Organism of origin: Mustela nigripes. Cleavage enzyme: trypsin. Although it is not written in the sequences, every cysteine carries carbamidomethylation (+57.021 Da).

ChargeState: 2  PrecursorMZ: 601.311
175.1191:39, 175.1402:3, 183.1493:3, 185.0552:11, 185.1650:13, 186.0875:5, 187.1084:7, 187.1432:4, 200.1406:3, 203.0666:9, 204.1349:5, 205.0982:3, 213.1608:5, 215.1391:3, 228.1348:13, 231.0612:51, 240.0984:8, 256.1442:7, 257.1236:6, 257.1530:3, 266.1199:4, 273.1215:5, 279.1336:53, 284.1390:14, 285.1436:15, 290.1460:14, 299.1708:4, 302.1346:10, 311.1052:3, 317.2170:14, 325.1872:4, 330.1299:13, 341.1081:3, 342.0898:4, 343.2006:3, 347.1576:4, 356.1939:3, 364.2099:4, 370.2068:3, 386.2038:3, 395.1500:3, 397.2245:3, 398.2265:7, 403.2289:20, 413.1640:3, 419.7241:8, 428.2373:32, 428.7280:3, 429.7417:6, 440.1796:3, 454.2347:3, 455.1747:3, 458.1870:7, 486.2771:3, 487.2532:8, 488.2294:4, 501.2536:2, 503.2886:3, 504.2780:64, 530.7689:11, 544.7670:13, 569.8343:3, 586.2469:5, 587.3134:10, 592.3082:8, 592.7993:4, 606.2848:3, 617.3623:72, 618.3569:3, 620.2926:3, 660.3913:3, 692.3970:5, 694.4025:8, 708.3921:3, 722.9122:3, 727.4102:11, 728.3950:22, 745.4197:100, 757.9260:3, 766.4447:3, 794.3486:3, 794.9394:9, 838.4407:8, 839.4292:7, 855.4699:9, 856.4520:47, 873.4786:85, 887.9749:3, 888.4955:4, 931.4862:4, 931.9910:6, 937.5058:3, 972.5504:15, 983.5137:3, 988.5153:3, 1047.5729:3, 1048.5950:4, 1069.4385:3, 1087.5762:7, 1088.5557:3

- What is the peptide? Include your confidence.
  NDVQQLTLDR, probability 0.99

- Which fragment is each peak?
  745.4197: y(6), 873.4786: y(7), 617.3623: y(5), 504.2780: y(4), 856.4520: y(7)-17, 175.1191: y(1), 428.2373: y(7)-18(2+), 728.3950: y(6)-17, 403.2289: y(3), 972.5504: y(8), 290.1460: y(2), 228.1348: int VQ, 727.4102: y(6)-18, 855.4699: y(7)-18, 592.3082: precursor-18(2+), 487.2532: y(4)-17, 1087.5762: y(9), 257.1236: int QQ, 273.1215: y(2)-17, 187.1432: int LT-28, 325.1872: int QLT-18, 592.7993: precursor-17(2+), 364.2099: y(6)-18(2+), 200.1406: int VQ-28, 428.7280: y(7)-17(2+), 343.2006: int QLT, 386.2038: y(3)-17, 440.1796: b(4)-17, 370.2068: int QQL, 356.1939: int VQQ, 215.1391: int LT

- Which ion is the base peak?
  m/z 745.4197 is identified as y(6), representing the last 6 residues (QLTLDR), charge 1+.